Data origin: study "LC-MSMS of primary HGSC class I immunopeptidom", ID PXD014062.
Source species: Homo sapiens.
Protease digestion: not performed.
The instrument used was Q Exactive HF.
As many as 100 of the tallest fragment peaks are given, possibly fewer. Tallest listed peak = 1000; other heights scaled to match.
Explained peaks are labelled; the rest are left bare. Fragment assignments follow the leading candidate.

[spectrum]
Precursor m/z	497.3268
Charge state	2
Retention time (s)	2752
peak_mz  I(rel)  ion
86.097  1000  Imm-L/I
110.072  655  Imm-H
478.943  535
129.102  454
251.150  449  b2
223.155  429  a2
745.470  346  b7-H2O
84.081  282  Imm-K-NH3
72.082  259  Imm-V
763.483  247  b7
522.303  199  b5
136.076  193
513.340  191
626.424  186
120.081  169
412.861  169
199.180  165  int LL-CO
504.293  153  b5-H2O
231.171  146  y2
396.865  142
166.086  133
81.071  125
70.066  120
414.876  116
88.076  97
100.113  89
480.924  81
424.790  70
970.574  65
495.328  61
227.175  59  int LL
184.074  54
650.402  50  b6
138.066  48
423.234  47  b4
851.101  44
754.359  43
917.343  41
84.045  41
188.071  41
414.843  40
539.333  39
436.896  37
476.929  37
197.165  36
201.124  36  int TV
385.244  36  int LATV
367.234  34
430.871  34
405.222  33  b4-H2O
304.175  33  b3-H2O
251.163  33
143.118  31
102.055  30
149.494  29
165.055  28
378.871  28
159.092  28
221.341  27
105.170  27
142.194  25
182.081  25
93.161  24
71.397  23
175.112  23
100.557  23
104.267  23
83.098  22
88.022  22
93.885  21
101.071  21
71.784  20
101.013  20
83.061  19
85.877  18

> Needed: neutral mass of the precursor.
The neutral mass is 992.639 Da, from (m/z − 1.00728) × 2.

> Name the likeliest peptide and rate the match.
HLATVKLLV
How sure: almost certain

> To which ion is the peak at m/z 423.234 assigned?
The peak at m/z 423.234 is the ion b4, which here means the first 4 residues (HLAT), charge 1+.